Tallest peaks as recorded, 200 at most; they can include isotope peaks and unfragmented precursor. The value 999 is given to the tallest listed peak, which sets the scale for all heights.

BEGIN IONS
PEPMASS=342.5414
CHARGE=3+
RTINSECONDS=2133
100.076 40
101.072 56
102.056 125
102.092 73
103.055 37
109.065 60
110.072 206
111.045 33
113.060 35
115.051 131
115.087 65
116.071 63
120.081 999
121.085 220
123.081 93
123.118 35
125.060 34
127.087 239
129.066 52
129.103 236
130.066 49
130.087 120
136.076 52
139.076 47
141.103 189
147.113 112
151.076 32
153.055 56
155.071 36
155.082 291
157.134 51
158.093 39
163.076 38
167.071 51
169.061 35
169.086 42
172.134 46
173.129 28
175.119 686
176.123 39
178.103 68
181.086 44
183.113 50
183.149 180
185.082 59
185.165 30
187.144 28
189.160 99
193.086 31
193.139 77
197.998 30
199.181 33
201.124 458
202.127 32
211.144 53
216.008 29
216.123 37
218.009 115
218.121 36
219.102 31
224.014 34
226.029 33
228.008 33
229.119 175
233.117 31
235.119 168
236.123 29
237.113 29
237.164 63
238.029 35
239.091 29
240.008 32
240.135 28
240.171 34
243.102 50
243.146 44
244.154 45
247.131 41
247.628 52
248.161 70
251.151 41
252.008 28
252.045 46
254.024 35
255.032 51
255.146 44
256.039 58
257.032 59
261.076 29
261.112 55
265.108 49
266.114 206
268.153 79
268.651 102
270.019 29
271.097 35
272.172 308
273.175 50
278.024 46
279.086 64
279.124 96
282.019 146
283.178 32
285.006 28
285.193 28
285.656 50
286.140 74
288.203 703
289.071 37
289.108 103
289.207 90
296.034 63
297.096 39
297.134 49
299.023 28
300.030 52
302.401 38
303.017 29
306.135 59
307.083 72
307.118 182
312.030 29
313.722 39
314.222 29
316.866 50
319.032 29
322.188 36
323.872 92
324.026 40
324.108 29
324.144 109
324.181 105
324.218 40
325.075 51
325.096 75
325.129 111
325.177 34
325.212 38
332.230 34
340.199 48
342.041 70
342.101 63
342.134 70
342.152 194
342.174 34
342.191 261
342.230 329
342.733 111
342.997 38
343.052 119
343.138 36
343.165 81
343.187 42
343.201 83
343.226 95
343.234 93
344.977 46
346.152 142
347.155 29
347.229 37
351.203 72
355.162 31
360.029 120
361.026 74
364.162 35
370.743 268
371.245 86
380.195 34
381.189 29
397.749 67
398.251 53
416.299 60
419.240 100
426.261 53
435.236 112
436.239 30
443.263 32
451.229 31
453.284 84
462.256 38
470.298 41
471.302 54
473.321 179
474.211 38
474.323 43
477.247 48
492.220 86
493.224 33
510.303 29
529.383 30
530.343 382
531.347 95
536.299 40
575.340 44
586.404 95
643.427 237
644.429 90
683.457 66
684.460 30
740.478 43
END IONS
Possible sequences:
1) VEGPLK(gg)IR: 99%
Molecular formula: C45H80N14O13
Calculated monoisotopic mass: 1024.6029 Da
Explained intensity: 22%
Bond coverage: 6 of 7
Peaks accounted for: 102.056 [immonium E] | 158.093 [y1-NH3+] | 175.119 [y1+] | 176.123 [y1+ 13C] | 201.124 [a2+] | 202.127 [a2+ 13C] | 229.119 [b2+] | 286.140 [b3+] | 288.203 [y2+] | 289.207 [y2+ 13C] | 370.743 [y5++] | 371.245 [y5++ 13C] | 453.284 [internal PLK(gg)] | 510.303 [internal GPLK(gg)] | 530.343 [y3+] | 531.347 [y3+ 13C] | 643.427 [y4+] | 644.429 [y4+ 13C] | 740.478 [y5+]

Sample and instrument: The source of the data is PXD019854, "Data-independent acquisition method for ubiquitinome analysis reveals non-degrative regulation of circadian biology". The origin of the sample is Homo sapiens. Recorded for this sample: strain: U2OS; material: cells; treatment: MG132 (proteasome inhibitor); dose: 10 µM; time: 4 h; medium: DMEM with 10% fetal bovine serum; extract: diGly (K-ε-GG) antibody enrichment; fraction: pool P1. The proteins underwent trypsin digestion. Instrument and fragmentation method: Q Exactive, HCD.